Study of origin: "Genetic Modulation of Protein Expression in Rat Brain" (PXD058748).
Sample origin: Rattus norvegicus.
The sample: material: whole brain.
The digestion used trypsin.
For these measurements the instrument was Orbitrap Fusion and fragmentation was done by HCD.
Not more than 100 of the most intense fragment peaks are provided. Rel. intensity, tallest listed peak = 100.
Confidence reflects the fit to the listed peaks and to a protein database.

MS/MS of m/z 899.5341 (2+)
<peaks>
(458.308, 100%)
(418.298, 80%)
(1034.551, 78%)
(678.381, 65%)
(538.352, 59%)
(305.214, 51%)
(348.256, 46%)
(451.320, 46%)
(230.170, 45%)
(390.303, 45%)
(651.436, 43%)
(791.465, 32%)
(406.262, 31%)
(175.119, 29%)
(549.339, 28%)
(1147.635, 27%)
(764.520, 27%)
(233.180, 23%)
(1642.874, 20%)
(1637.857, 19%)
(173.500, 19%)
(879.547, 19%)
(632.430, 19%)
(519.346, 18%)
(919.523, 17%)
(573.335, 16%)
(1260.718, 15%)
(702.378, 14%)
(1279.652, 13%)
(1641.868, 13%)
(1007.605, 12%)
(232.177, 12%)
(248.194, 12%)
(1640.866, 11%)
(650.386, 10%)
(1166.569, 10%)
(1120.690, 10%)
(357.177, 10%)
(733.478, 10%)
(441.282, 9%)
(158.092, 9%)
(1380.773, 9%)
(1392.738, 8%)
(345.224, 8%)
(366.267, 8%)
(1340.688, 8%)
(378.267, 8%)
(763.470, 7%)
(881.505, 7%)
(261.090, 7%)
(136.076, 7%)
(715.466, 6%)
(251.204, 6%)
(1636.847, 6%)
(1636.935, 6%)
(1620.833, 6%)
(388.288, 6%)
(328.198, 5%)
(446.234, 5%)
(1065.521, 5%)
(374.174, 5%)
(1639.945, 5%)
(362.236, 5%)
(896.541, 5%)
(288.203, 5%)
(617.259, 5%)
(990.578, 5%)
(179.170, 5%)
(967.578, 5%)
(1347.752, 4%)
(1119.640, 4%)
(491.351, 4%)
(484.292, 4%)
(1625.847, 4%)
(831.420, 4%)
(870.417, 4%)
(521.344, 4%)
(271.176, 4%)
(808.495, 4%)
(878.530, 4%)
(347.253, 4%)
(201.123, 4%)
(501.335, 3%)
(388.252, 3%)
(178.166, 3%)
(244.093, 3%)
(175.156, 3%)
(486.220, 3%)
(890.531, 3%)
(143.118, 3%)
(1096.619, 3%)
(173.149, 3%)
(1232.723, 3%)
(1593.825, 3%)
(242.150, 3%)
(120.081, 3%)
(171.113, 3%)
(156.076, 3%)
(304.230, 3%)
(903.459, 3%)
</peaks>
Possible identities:
1. [+304.2071]-IMELQDILSK[+304.2071], probability 99%
Molecular formula: C68[13C]14H142N14[15N]4O23S; Theoretical neutral mass: 1797.0567 Da; Error: -1.7 ppm; Matched intensity: 51%; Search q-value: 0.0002; Observed mass: 1797.054 Da
Assignments: 201.123: internal-LS, 242.150: internal-LQ, 244.093: internal-QD, 261.090: internal-ME, 305.214: tag ion, 357.177: internal-LQD, 374.174: internal-MEL, 390.303: a1, 418.298: b1, 451.320: y1, 486.220: internal-ELQD, 521.344: a2, 538.352: y2, 549.339: b2, 650.386: a3, 651.436: y3, 678.381: b3, 763.470: a4, 764.520: y4, 791.465: b4, 879.547: y5, 890.531: prec-H2O 2+, 919.523: b5, 990.578: y6-NH3, 1007.605: y6, 1034.551: b6, 1119.640: a7, 1120.690: y7, 1147.635: b7, 1232.723: a8, 1260.718: b8, 1347.752: b9, 1380.773: y9
Probable second peptide in the scan: [+304.2071]-TILTYAEEDLGLR (2+, m/z 899.50): 175.119: y1, 288.203: y2, 345.224: y3, 458.308: y4, 519.346: b2, 573.335: y5, 632.430: b3, 702.378: y6, 733.478: b4, 831.420: y7, 896.541: b5, 967.578: b6, 1065.521: y9, 1096.619: b7, 1166.569: y10, 1279.652: y11, 1340.688: b9, 1392.738: y12